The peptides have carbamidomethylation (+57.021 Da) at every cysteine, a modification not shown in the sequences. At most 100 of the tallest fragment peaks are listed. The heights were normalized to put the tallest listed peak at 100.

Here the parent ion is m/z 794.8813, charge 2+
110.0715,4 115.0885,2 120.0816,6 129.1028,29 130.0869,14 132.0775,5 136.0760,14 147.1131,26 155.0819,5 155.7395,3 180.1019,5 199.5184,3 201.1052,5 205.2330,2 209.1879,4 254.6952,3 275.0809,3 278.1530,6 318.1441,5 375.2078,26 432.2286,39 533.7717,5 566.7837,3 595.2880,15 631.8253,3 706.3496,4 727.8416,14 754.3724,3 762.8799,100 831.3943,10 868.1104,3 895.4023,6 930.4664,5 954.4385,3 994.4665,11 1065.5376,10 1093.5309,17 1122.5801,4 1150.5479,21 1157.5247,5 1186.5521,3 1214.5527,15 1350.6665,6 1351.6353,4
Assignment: LM(+15.99)FDRSEVYGPMK [0.99]
Elemental formula: C70H109N17O21S2 | Calculated mass: 1587.7425 Da | Share of listed intensity explained: 77% | Neutral mass: 1587.748 Da | Order taken from the database: L1-D4, R5-E7
Ion assignments: 147.11 -> y1+; 278.15 -> y2+; 375.21 -> y3+; 432.23 -> y4+; 595.29 -> y5+; 533.77 -> y9++; 895.40 -> b7+; 994.47 -> b8+; 1157.52 -> b9+; 1214.55 -> b10+; 129.10 -> y1-H2O+; 130.09 -> y1-NH3+; 930.47 -> b8-CH4SO+; 1093.53 -> b9-CH4SO+; 1150.55 -> b10-CH4SO+; 1186.55 -> a10+; 762.88 -> precursor-CH4SO++; 318.14 -> internal YGP; 120.08 -> immonium F; 136.08 -> immonium Y

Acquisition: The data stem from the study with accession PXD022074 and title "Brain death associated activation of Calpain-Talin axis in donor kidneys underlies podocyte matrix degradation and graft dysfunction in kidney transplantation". Sample: Homo sapiens. Experimental condition: run type: fraction series; material: kidney cortex biopsy, pooled; fraction: gel slice 06. The proteins underwent trypsin digestion. Data acquired on Q Exactive HF.